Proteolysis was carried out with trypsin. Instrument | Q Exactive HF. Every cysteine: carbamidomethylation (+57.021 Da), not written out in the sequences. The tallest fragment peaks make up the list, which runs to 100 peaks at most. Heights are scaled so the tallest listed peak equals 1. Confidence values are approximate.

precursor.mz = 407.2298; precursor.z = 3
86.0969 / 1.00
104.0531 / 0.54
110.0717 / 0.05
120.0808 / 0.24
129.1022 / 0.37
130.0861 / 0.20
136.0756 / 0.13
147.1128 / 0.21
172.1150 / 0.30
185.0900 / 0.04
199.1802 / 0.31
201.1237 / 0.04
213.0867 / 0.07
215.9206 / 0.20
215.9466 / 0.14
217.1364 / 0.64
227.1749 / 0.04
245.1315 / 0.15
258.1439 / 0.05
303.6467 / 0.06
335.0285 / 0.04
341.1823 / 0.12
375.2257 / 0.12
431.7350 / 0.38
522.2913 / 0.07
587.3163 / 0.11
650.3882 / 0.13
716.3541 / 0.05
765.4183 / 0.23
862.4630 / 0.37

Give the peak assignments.
147.1128: y1 +K, 375.2257: y3 +VE, 522.2913: y4 +F, 650.3882: y5 +K, 765.4183: y6 +D, 862.4630: y7 +P, 431.7350: y7^2, 245.1315: b2 +ML, 129.1022: y1-H2O, 130.0861: y1-NH3, 258.1439: y2-H2O, 341.1823: b6-NH3^2, 217.1364: a2, 185.0900: internal-PD-CO, 199.1802: internal-LL-CO, 213.0867: internal-PD, 227.1749: internal-LL, 587.3163: internal-PDKFV, 86.0969: imm. L/I, 104.0531: imm. M, 120.0808: imm. F

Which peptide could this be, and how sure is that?
MLLPDKFVEK
Certainty: confident

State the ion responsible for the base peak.
The peak at m/z 86.0969 is imm. L/I: the immonium ion of leucine or isoleucine.

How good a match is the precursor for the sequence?
Computed m/z 407.2300, giving -0.5 ppm error.